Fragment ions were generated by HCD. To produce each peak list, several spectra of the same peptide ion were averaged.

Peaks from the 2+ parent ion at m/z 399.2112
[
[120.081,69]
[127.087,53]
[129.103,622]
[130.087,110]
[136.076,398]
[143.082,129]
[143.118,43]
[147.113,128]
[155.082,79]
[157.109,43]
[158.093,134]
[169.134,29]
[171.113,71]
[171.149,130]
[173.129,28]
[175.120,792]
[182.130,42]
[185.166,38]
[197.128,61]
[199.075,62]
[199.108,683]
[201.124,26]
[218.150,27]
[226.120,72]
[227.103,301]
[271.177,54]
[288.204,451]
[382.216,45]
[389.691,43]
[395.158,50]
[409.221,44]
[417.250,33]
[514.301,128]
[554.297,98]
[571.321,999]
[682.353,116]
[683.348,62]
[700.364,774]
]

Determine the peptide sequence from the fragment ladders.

The precursor m/z of 399.2112 at charge 2+ translates to a neutral mass of 796.408 Da.

Reading the y ions from the C-terminus, with water plus a proton (19.018) as the start:
y1 175.120: +156.102 = R
y2 288.204: +113.084 = L/I
y3 417.250: +129.046 = E
y4 514.301: +97.051 = P
y5 571.321: +57.020 = G
y6 700.364: +129.043 = E
Step from the last y ion to MH+: 97.05 = P

The peptide comes out as PEGPEIR, calculated mass 796.408 Da. The steps do not tell L from I, so the letters chosen there are not shown by the ladders.

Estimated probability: 99%
Peaks accounted for:
ion	m/z
int GP-CO	127.087
int GP	155.082
y1-H2O	157.109
y1-NH3	158.093
y1	175.120
a2	199.108
b2	227.103
y2-NH3	271.177
y2	288.204
y3	417.250
y4	514.301
y5-NH3	554.297
y5	571.321
y6-H2O	682.353
y6-H2O isotope	683.348
y6	700.364